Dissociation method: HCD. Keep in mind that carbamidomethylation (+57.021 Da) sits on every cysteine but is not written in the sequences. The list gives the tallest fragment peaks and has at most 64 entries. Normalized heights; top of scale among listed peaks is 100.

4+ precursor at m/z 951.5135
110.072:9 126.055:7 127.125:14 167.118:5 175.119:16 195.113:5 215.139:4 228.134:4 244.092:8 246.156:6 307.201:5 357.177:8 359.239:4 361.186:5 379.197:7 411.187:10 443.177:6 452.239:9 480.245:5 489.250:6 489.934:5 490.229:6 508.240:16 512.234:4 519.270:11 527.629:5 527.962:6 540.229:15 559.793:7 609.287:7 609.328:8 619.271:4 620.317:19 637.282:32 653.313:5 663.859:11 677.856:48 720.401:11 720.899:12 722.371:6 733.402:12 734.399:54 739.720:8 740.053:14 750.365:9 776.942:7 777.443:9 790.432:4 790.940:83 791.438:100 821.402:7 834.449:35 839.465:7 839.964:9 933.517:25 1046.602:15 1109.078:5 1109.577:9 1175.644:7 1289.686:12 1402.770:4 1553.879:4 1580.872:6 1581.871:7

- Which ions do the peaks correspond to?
  imm H at 110.07 | internal-PP-CO at 167.12 | y1 at 175.12 | internal-PP at 195.11 | internal-TL at 215.14 | internal-LN at 228.13 | internal-NE at 244.09 | y2 at 246.16 | b4-NH3 at 357.18 | y3 at 359.24 | internal-PPPS at 379.20 | internal-PPSE at 411.19 | internal-PSEE at 443.18 | b12³⁺ at 452.24 | b13³⁺ at 489.93 | internal-PPPSE at 508.24 | y4 at 519.27 | b14³⁺ at 527.63 | b14³⁺ isotope at 527.96 | internal-PPSEE at 540.23 | b10²⁺ at 559.79 | b11²⁺ at 609.33 | y5 at 620.32 | internal-PPPSEE at 637.28 | internal-PPSEEL at 653.31 | b12²⁺ at 677.86 | y6 at 733.40 | b13²⁺ at 734.40 | b20³⁺ at 739.72 | b20³⁺ isotope at 740.05 | b14²⁺ at 790.94 | b14²⁺ isotope at 791.44 | y7 at 834.45 | b15²⁺ at 839.47 | b15²⁺ isotope at 839.96 | y8 at 933.52 | y9 at 1046.60 | b20²⁺ at 1109.08 | b20²⁺ isotope at 1109.58 | y10 at 1175.64 | y11 at 1289.69 | y12 at 1402.77 | b14 at 1580.87 | b14 isotope at 1581.87

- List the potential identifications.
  {"TKSGNTFRPEVHLLPPPSEELALNELVTLTCLAR": 0.99}

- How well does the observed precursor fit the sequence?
  Compared with the calculated m/z (951.5095), the error amounts to +4.2 ppm.

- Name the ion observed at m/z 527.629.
  The ion observed at m/z 527.629 is b14³⁺. It represents the first 14 residues (TKSGNTFRPEVHLL), charge 3+.